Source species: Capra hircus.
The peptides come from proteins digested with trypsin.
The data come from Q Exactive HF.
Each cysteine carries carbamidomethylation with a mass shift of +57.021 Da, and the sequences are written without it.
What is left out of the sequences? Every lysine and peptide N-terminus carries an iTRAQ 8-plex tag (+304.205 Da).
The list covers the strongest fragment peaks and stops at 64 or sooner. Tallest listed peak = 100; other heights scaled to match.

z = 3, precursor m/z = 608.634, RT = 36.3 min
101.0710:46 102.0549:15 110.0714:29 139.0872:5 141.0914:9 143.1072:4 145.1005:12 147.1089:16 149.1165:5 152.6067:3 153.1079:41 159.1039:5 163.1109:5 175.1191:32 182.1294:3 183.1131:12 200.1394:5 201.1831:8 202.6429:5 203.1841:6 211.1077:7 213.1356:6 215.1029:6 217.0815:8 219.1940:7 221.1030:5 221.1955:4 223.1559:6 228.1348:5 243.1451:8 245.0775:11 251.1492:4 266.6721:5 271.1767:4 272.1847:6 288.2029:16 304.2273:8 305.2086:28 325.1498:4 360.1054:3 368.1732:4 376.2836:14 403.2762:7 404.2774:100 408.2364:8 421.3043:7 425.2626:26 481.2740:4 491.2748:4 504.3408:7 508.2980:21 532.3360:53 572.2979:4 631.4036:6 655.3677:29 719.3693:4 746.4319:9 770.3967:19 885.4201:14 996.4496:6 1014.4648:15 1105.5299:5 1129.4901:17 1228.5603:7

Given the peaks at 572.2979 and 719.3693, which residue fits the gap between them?
The separation is 147.0714, consistent with phenylalanine (F) at residue mass 147.0684.

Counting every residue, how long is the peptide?
It contains 12 residues.

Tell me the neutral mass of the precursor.
That works out to 1822.880 Da: (m/z − 1.00728) × 3.

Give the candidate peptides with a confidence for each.
* VQVDEDDFM(ox)HIR (confidence 99%)

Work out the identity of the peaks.
175.12 y1; 288.20 y2; 425.26 y3; 213.14 y3++; 572.30 y4; 719.37 y5; 404.28 b1; 532.34 b2; 631.40 b3; 746.43 b4; 1105.53 b7; 271.18 y2-NH3; 408.24 y3-NH3; 508.30 y4-CH4SO; 655.37 y5-CH4SO; 770.40 y6-CH4SO; 885.42 y7-CH4SO; 1014.46 y8-CH4SO; 1129.49 y9-CH4SO; 1228.56 y10-CH4SO; 376.28 a1; 504.34 a2; 200.14 internal-QV-CO; 215.10 internal-VD; 217.08 internal-DE-CO; 223.16 internal-HI-CO; 228.13 internal-QV; 245.08 internal-DE; 251.15 internal-HI; 360.11 internal-DED; 101.07 imm. Q; 102.05 imm. E; 110.07 imm. H

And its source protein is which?
Cystatin domain-containing protein (LOC102186806, A0A452F4D3), residues 60 to 71 (other genes whose proteins hold it: 1).